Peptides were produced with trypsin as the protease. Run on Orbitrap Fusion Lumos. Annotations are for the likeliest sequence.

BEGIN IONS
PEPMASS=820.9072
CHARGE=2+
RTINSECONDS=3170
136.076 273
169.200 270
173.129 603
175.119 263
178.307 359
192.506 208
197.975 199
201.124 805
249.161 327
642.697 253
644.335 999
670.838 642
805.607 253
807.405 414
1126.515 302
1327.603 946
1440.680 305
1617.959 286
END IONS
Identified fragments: y1 = 175.119; y6 = 644.335; y7 = 807.405; y10 = 1126.515; y13 = 1327.603; y14 = 1440.680; b2 = 201.124; a2 = 173.129; Y immonium = 136.076
Peptide call: TVLSGGSTMYPGISDR 90%
Molecular formula: C69H113N19O25S
Theoretical neutral mass: 1639.7876 Da
Matched intensity: 64%
Measured neutral mass: 1639.800 Da